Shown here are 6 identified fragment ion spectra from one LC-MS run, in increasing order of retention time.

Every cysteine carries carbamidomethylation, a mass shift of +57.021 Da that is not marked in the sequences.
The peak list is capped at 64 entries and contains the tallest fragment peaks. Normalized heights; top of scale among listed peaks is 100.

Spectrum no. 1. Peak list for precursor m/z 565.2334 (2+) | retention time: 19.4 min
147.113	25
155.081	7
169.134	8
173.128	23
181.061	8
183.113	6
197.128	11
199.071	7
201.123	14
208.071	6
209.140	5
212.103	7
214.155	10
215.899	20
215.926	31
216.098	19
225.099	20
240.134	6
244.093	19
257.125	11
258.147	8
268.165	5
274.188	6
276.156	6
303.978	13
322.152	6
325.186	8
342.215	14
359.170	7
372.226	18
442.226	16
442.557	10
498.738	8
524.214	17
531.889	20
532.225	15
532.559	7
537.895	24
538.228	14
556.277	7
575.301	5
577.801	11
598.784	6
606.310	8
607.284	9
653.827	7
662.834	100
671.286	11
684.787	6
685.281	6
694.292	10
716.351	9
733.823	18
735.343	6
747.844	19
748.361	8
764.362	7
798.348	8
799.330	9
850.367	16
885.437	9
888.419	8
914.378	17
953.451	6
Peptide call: SQDQFSDM[Oxidation]R 0.90
Calculated mass: 1128.4506 Da
Matched intensity: 15%
Marked peaks:
mz,ion
199.07,b2-NH3
216.10,b2
322.15,y2
524.21,y4
607.28,y5-CH4SO
671.29,y5
735.34,y6-CH4SO
799.33,y6
850.37,y7-CH4SO
914.38,y7

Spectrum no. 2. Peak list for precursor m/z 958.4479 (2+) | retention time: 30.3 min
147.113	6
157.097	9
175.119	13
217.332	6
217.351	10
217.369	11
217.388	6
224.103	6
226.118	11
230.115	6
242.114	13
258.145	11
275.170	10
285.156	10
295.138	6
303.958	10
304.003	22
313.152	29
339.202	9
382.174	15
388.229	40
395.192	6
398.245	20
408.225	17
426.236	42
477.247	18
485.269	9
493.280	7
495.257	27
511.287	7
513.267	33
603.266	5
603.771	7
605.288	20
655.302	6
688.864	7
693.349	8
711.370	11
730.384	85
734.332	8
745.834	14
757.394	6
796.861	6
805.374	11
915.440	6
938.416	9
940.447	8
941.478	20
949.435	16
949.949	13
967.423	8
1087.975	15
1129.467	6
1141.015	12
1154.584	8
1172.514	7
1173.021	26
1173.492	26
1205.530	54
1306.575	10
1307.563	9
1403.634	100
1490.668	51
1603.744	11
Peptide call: SPGALSPTPSSEAESQDQK 0.99
Calculated mass: 1914.8807 Da
Matched intensity: 56%
Marked peaks:
mz,ion
147.11,y1
157.10,a2
224.10,b3-H2O
226.12,int(PGA)
242.11,b3
258.15,y2-NH3
275.17,y2
285.16,a4
295.14,b4-H2O
313.15,b4
339.20,int(PGAL)
408.23,b5-H2O
426.24,b5
485.27,a6
495.26,b6-H2O
513.27,b6
603.27,y11²⁺
603.77,y11²⁺ isotope
605.29,y5
693.35,b8-H2O
711.37,b8
734.33,y6
745.83,y14²⁺
805.37,y7
949.44,precursor-H2O²⁺
949.95,precursor-NH3²⁺
1205.53,y11
1306.58,y12
1403.63,y13
1490.67,y14
1603.74,y15

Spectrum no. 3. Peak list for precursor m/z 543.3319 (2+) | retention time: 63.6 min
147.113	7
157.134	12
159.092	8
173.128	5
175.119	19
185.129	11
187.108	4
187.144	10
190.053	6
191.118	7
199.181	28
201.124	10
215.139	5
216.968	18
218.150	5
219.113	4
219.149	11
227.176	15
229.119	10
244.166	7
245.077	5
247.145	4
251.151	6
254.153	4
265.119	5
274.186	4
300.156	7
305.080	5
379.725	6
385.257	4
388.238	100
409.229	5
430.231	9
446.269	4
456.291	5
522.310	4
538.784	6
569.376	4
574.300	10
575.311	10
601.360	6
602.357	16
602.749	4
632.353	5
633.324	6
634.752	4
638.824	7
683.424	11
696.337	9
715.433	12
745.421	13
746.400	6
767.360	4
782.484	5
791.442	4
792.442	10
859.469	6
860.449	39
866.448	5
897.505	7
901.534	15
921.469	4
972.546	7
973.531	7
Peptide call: IASVLGISTPK 0.90
Calculated mass: 1084.6492 Da
Matched intensity: 14%
Marked peaks:
mz,ion
147.11,y1
157.13,a2
185.13,b2
244.17,y2
254.15,b3-H2O
602.36,y6
715.43,y7
901.53,y9

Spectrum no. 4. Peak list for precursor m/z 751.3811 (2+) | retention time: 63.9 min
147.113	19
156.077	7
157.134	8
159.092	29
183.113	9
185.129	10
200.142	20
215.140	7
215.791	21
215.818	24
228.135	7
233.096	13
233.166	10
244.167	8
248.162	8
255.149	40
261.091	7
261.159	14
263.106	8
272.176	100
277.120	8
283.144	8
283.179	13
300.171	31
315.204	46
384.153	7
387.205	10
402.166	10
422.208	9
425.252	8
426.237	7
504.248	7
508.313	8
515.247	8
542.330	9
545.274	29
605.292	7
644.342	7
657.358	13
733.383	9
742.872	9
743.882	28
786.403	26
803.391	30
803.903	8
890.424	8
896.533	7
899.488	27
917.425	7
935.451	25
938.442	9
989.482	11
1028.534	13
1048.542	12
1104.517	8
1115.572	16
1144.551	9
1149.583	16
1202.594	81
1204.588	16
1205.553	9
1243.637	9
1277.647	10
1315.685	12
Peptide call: WLSSEIEDVQPAK 0.99
Calculated mass: 1500.7460 Da
Matched intensity: 47%
Marked peaks:
mz,ion
147.11,y1
159.09,imm(W)
200.14,y2-H2O
228.14,int(VQ)
272.18,a2
300.17,b2
315.20,y3
387.21,b3
425.25,y4-H2O
426.24,y4-NH3
542.33,y5
657.36,y6
742.87,precursor-NH3²⁺
786.40,y7
899.49,y8
1028.53,y9
1115.57,y10
1202.59,y11
1315.69,y12

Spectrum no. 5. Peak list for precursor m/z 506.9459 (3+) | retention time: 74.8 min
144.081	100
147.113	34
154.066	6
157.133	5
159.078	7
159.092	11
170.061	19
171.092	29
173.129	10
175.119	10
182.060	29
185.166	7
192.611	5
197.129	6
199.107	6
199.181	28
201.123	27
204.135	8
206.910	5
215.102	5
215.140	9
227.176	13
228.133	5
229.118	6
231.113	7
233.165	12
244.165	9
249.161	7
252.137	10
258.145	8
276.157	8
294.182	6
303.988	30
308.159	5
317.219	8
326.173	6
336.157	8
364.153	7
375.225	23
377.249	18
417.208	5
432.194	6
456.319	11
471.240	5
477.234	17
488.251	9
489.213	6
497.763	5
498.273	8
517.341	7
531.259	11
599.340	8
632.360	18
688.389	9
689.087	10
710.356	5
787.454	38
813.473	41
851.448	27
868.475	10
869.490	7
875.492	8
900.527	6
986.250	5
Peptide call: VGQM[Oxidation]VLSGVDTVLGK 0.90
Calculated mass: 1517.8123 Da
Matched intensity: 12%
Marked peaks:
mz,ion
147.11,y1
204.14,y2
317.22,y3
432.19,b4
517.34,y5
531.26,b5
632.36,y6
875.49,y9

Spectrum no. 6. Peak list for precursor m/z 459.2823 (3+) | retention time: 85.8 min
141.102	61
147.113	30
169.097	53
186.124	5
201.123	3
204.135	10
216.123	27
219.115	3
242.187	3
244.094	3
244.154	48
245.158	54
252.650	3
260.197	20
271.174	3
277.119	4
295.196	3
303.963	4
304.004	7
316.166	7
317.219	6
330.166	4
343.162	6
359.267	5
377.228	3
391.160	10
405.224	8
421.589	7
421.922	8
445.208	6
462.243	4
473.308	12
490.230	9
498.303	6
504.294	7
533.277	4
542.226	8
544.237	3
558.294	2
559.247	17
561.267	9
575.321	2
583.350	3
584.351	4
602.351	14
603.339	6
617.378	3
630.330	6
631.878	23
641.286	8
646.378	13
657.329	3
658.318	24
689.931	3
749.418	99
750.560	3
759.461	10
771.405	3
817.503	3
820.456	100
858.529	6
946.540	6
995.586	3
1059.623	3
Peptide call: IPGIHVLSLEIGK 0.90
Calculated mass: 1374.8235 Da
Matched intensity: 16%
Marked peaks:
mz,ion
147.11,y1
186.12,y2-H2O
204.14,y2
271.17,y5-H2O²⁺
317.22,y3
421.59,y12³⁺
421.92,y12³⁺ isotope
498.30,y9²⁺
583.35,y11²⁺
617.38,b6
631.88,y12²⁺
646.38,y6
759.46,y7
858.53,y8
995.59,y9
1059.62,b10

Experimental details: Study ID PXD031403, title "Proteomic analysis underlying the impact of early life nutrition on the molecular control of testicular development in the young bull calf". Species: Bos taurus. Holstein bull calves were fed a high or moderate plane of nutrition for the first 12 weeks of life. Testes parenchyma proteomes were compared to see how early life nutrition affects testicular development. The protease here was trypsin. The instrument in this experiment was Q Exactive; ions were fragmented by HCD.